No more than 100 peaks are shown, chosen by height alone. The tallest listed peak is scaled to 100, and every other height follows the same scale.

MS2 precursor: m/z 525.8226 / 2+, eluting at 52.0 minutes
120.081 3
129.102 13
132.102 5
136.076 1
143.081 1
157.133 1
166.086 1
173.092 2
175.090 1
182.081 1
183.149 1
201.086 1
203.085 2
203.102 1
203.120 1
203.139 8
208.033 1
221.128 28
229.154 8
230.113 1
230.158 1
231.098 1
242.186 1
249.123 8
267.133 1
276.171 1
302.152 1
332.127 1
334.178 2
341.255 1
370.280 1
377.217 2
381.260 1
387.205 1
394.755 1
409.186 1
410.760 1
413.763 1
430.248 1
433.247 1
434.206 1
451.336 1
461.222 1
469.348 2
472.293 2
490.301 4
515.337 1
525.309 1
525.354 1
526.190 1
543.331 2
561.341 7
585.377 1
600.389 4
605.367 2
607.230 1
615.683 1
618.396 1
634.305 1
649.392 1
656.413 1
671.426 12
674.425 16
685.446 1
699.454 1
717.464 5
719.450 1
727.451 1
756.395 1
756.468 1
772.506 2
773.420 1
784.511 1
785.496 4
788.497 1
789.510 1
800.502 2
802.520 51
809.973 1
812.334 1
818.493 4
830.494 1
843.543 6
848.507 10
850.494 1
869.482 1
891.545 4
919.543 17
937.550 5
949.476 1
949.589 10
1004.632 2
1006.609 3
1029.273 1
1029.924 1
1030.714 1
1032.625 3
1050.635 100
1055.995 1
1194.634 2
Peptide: TFKIKVMAL [99%]
Mods: none
Chemical formula: C50H87N11O11S
Monoisotopic mass: 1049.6307 Da
Error: -0.1 ppm
Matched intensity: 73%
Organism: Homo sapiens
Measured neutral mass: 1049.631 Da
Order not shown by the fragments: none
Peak identities: 132.102 (y1), 203.139 (y2), 334.178 (y3), 433.247 (y4), 561.341 (y5), 674.425 (y6), 802.520 (y7), 949.589 (y8), 249.123 (b2), 377.217 (b3), 490.301 (b4), 618.396 (b5), 717.464 (b6), 848.507 (b7), 919.543 (b8), 785.496 (y7-NH3), 472.293 (b4-H2O), 600.389 (b5-H2O), 699.454 (b6-H2O), 830.494 (b7-H2O), 221.128 (a2), 891.545 (a8), 1050.635 (parent), 175.090 (int MA-CO), 203.085 (int MA), 242.186 (int KI), 276.171 (int FK), 302.152 (int VMA), 341.255 (int IKV), 370.280 (int KIK), 430.248 (int KVMA), 469.348 (int KIKV), 120.081 (imm F)

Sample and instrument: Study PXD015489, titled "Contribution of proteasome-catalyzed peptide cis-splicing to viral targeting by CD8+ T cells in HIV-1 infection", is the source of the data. Source species: Homo sapiens. Sample conditions: strain: C8166; material: T cell line cells; treatment: HIV-1 IIIB infection; extract: HLA class I-bound peptides (W6/32 immunoprecipitation). Sample preparation did not include digestion with a protease. Tandem mass spectra were obtained on Orbitrap Fusion Lumos.